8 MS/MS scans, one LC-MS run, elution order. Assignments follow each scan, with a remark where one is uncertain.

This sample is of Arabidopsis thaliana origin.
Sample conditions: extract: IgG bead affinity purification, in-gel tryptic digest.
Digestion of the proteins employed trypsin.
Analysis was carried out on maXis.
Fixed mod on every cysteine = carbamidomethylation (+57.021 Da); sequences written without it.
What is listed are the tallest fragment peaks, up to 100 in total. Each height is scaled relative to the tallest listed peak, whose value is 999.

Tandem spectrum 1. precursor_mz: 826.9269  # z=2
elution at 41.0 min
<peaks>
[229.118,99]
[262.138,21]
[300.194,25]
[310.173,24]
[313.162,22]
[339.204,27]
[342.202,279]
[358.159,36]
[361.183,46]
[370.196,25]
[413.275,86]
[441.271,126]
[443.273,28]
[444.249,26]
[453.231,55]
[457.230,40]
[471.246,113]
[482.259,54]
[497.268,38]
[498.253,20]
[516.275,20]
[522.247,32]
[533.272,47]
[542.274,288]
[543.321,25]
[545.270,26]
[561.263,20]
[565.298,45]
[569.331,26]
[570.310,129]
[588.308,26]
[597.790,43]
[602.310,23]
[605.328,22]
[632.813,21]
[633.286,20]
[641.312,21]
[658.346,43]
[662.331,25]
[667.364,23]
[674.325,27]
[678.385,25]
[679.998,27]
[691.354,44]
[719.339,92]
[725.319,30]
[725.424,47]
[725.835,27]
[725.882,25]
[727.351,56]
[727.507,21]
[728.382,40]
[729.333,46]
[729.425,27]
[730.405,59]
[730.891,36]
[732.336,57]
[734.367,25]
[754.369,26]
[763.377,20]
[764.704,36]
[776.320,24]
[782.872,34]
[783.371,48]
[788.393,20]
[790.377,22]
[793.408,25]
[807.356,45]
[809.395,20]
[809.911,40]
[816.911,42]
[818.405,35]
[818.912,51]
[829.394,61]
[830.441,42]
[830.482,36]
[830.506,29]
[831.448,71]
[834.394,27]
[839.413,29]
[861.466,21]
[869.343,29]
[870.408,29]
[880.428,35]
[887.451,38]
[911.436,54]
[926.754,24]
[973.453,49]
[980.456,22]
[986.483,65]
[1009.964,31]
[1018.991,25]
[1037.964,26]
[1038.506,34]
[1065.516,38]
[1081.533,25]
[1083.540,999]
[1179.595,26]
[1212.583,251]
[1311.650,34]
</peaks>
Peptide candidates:
1. LN(+0.98)LVEGSM(+15.99)TVSTTRK | doubtful, 25%
2. anything else | leaning, 75%
Peaks accounted for: 229.118 (b2); 342.202 (b3); 413.275 (a4); 441.271 (b4); 457.230 (internal N(+0.98)LVE); 533.272 (y10-H2O^2); 542.274 (y10^2); 570.310 (b5); 597.790 (y11-H2O^2); 818.405 (parent-NH3^2); 818.912 (parent-NH3^2 13C); 1083.540 (y10); 1212.583 (y11); 1311.650 (y12)

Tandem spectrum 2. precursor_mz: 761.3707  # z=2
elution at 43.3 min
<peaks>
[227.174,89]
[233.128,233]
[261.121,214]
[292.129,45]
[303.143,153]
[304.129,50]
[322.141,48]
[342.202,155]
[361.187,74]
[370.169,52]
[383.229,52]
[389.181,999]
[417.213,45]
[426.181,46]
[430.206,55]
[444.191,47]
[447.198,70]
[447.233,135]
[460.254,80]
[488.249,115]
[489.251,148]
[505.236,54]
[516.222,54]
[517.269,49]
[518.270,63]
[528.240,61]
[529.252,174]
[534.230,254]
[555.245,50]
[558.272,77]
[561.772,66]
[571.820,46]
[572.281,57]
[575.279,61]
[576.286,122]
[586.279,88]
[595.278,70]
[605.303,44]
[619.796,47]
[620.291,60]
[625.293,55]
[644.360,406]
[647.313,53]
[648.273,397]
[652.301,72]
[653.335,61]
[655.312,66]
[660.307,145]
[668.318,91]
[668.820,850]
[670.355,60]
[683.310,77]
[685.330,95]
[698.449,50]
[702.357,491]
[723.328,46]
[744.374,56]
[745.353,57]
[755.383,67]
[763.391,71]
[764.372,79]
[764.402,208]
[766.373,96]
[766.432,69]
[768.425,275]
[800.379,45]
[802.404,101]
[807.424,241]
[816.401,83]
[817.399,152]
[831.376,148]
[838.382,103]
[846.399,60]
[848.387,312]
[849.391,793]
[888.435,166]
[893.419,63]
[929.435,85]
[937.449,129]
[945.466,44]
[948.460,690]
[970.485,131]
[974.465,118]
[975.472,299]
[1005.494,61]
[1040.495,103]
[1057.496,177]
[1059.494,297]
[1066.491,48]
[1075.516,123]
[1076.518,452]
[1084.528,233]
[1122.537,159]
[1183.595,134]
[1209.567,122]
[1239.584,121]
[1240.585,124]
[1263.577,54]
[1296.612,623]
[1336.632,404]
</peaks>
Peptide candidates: no reliable match

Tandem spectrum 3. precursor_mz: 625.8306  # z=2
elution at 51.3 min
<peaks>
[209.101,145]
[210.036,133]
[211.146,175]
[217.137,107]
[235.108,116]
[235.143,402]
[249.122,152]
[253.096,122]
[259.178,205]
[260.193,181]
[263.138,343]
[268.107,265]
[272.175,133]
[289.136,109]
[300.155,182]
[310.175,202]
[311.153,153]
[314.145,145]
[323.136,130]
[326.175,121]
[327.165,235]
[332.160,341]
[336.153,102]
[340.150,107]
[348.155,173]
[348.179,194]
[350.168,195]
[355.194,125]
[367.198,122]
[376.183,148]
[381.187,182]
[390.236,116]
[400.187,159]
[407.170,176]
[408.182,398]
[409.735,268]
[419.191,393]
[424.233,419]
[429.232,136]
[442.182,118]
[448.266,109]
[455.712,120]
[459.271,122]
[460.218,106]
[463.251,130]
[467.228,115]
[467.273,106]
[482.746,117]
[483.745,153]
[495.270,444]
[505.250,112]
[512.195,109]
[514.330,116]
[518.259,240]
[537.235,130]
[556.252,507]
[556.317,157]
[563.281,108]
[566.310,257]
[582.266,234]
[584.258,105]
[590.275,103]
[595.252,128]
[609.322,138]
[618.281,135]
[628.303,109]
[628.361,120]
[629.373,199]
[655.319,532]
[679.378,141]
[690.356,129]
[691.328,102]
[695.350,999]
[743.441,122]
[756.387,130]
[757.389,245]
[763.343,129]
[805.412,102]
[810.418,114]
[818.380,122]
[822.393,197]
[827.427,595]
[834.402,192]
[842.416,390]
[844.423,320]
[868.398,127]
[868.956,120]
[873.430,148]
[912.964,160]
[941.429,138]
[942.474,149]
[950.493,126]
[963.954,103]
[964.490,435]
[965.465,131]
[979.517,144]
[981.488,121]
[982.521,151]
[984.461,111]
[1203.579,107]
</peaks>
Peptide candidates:
1. (+26.02)-LFHAAEFVYK | fairly confident, 85%
2. anything else | doubtful, 15%
PTMs: an acetaldehyde adduct on the N-terminus | Precursor mass error: -2.3 ppm | Bonds covered: 7 of 9 | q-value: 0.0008
Peaks accounted for: 259.178 (a2); 310.175 (y2); 348.155 (internal AEF); 348.179 (b6^2); 376.183 (internal EFV); 419.191 (internal AAEF); 424.233 (b3); 467.273 (a4); 482.746 (y8^2); 495.270 (b4); 556.317 (y4); 566.310 (b5); 695.350 (b6); 756.387 (y6); 827.427 (y7); 842.416 (b7); 964.490 (y8)

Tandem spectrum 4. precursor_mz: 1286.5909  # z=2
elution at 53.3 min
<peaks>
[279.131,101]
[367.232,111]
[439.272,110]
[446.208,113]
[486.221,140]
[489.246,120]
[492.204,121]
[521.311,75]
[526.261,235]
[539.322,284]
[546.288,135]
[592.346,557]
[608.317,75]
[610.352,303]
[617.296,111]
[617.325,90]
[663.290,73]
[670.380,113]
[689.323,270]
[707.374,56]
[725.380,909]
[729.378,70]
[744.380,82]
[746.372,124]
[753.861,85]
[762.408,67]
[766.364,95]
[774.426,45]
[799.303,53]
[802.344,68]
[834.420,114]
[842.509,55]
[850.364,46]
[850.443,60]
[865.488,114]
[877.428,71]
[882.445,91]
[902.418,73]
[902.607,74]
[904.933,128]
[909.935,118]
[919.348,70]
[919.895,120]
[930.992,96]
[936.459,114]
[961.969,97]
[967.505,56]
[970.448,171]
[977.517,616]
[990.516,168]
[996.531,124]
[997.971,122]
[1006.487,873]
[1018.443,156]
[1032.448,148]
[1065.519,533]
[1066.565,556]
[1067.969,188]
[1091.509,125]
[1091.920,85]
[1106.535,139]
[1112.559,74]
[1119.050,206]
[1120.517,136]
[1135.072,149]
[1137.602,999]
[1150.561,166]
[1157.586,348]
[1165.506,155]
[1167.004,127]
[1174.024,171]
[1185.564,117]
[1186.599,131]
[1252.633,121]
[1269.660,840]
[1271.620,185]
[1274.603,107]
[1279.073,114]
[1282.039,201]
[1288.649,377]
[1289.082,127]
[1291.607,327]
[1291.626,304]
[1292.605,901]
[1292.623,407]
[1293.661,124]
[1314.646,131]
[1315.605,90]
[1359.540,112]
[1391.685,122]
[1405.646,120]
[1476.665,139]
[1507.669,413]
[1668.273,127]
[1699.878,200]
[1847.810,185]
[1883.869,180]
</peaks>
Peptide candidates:
1. (+26.02)-LGLGATADPNEPTQYDDVYTSYR | doubtful, 35%
2. anything else | leaning, 65%
Peaks accounted for: 367.232 (b4); 521.311 (b6-H2O); 526.261 (y4); 539.322 (b6); 592.346 (b7-H2O); 610.352 (b7); 689.323 (y5); 707.374 (b8-H2O); 725.380 (b8); 1018.443 (y8); 1065.519 (b11); 1067.969 (y18^2); 1391.685 (b14); 1507.669 (y12); 1847.810 (y15); 1883.869 (b18)

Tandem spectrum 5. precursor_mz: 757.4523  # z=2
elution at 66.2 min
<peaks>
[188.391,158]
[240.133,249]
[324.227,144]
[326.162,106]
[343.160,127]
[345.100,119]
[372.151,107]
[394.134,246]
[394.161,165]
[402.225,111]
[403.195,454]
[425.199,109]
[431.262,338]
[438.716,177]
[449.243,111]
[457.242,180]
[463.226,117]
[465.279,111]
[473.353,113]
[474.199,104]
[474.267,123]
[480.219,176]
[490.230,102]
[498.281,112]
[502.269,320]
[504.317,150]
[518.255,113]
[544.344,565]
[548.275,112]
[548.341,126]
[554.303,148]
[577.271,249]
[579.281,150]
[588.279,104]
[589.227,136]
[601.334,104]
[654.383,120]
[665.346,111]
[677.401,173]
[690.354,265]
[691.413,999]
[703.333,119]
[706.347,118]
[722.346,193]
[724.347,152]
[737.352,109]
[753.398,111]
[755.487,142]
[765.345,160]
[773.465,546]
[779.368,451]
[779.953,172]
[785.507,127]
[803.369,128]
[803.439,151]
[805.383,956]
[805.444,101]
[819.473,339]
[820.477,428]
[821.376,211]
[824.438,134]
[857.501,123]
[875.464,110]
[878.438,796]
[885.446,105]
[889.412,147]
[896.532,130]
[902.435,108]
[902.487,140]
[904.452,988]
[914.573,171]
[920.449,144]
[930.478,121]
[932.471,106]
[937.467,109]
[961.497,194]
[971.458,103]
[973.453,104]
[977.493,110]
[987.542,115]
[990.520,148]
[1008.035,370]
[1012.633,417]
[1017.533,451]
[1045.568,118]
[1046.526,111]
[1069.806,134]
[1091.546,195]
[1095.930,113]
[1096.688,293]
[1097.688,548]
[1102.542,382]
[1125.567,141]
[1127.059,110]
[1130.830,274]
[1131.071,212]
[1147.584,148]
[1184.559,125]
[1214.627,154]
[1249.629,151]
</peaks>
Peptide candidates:
1. (+26.02)-VNYVVQEAIIVIK | doubtful, 30%
2. anything else | leaning, 70%
Peaks accounted for: 240.133 (b2); 403.195 (b3); 474.267 (a4); 502.269 (b4); 601.334 (b5); 785.507 (y7); 896.532 (y8-NH3); 1012.633 (y9)

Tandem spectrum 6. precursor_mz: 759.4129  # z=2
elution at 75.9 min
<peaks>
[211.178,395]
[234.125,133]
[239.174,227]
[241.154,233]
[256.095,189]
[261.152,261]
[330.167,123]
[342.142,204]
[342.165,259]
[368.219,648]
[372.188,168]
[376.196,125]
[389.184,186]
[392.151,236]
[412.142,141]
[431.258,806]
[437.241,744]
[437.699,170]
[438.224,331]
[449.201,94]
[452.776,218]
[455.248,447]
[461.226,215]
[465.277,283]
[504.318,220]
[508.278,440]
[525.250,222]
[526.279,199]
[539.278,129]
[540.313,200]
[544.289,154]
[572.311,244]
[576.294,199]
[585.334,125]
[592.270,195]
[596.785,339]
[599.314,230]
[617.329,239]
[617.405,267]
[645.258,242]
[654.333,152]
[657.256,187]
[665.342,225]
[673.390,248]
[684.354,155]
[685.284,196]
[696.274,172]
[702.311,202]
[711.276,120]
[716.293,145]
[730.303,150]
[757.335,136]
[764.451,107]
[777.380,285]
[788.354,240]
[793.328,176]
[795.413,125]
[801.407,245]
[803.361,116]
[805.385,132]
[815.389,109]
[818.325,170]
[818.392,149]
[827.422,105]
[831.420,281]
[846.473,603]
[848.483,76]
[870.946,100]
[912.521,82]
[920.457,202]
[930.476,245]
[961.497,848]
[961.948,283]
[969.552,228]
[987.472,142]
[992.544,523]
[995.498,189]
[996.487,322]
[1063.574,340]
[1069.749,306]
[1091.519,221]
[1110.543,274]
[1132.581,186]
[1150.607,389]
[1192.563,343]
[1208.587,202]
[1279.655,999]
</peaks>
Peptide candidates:
1. (+26.02)-VLESAFTALEGLNK | fairly confident, 90%
PTMs: an acetaldehyde adduct on the N-terminus | Precursor mass error: -1.6 ppm | Bonds covered: 7 of 13 | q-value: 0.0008
Peaks accounted for: 211.178 (a2); 239.174 (b2); 261.152 (y2); 330.167 (internal LES); 368.219 (b3); 431.258 (y4); 437.241 (b4-H2O); 455.248 (b4); 508.278 (b5-H2O); 526.279 (b5); 673.390 (y6); 827.422 (b8-H2O); 992.544 (y9); 1063.574 (y10); 1132.581 (y11-H2O); 1150.607 (y11); 1279.655 (y12)

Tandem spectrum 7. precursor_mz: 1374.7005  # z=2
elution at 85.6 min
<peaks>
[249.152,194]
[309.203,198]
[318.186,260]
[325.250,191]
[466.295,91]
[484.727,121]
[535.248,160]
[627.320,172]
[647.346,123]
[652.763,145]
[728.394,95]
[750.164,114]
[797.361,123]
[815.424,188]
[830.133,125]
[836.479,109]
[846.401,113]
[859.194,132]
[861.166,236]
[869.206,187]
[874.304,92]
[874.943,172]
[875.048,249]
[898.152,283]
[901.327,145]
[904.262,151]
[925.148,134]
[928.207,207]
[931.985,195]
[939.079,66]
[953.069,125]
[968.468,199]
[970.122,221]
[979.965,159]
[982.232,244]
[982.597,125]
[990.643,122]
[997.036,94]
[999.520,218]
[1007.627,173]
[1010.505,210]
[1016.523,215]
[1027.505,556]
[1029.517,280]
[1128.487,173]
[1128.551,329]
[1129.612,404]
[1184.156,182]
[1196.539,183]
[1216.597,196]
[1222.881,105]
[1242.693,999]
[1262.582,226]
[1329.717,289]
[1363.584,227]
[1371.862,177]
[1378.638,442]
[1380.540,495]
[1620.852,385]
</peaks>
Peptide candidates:
1. (+26.02)-VVDLLYDTAIISSGFTPDSPAELGNK | doubtful, 30%
2. anything else | leaning, 70%
Peaks accounted for: 728.394 (y7); 815.424 (y8); 1010.505 (y20^2); 1016.523 (b9); 1027.505 (y10); 1128.551 (y11); 1129.612 (b10); 1242.693 (b11); 1329.717 (b12); 1620.852 (b15)

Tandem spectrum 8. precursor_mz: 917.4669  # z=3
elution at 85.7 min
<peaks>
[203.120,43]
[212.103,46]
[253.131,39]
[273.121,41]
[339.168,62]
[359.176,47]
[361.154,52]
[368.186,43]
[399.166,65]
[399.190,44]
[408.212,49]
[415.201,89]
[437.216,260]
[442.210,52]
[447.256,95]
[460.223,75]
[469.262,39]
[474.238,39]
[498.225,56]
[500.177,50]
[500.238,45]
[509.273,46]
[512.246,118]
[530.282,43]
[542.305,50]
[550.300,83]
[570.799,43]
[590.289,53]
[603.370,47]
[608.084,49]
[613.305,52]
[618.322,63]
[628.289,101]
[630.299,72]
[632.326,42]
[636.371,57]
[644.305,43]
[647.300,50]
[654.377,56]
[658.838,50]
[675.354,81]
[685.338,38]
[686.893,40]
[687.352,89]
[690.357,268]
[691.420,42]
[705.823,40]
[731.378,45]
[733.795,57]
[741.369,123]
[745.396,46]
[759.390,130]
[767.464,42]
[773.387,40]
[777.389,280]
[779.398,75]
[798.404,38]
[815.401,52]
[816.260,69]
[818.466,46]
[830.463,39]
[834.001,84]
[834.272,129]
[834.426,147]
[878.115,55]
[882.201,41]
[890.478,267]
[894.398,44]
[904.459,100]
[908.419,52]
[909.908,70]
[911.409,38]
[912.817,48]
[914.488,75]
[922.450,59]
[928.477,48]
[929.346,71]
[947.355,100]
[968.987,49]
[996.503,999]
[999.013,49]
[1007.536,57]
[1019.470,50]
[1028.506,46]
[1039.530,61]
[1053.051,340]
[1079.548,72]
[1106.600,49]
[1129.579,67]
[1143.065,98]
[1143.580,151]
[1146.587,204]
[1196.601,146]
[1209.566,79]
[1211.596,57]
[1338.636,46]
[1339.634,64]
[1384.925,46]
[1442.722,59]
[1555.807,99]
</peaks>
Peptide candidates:
1. VMQTWLPASTALLEMMIFHLPSPH | fairly confident, 90%
PTMs: none | Precursor mass error: -0.2 ppm | Bonds covered: 10 of 23 | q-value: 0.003
Peaks accounted for: 203.120 (a2); 253.131 (y2); 359.176 (b3); 361.154 (internal MQT); 437.216 (y4); 442.210 (b4-H2O); 460.223 (b4); 550.300 (y5); 628.289 (b5-H2O); 687.352 (y6); 741.369 (b6-H2O); 759.390 (b6); 834.426 (y7); 996.503 (y18^2); 1053.051 (y19^2); 1196.601 (y21^2); 1338.636 (y11); 1339.634 (y11 13C)